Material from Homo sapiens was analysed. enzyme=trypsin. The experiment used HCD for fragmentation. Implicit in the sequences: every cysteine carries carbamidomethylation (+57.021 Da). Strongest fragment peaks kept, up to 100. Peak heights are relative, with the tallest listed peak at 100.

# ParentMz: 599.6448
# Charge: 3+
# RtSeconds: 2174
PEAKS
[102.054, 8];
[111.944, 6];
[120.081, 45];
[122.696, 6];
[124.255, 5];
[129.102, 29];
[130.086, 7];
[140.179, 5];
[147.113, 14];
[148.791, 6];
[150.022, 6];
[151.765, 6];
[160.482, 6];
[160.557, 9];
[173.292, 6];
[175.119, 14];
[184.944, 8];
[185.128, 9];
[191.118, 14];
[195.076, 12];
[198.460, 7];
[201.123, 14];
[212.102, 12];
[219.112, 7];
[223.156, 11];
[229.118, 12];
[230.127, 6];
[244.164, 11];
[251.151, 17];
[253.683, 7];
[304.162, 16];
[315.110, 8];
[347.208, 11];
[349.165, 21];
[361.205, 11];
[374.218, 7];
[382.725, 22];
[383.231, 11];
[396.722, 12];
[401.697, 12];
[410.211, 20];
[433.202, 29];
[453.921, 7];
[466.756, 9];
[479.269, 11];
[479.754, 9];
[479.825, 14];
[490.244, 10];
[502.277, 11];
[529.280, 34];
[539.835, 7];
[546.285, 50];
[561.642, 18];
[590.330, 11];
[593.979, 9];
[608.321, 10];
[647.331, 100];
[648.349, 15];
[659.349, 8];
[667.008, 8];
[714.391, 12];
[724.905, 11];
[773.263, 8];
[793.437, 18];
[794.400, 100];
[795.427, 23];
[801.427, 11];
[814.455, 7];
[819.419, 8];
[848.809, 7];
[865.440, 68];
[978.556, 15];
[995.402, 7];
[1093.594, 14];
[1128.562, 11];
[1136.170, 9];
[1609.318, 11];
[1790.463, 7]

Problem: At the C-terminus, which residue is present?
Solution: That is arginine (R).

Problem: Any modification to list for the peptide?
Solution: No, none to report.

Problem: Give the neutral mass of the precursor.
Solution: 1795.913 Da, i.e. (m/z − 1.00728) × 3.

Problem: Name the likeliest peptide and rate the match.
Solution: NPHLNKDLAFTLEER (secure, 99%)

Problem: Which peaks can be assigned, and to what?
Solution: 102.05 imm. E, 120.08 imm. F, 175.12 y1, 185.13 int(LA), 191.12 int(AF-CO), 195.08 b2-NH3, 201.12 int(DL-CO), 212.10 b2, 219.11 int(AF), 223.16 int(HL-CO), 229.12 int(DL), 251.15 int(HL), 304.16 y2, 349.17 b3, 401.70 b7-NH3²⁺, 410.21 b7²⁺, 433.20 y3, 466.76 b8²⁺, 502.28 b9²⁺, 529.28 y13³⁺, 546.29 y4, 593.98 precursor-NH3³⁺, 647.33 y5, 659.35 y11-H2O²⁺, 724.91 y12²⁺, 794.40 y6, 819.42 b7, 865.44 y7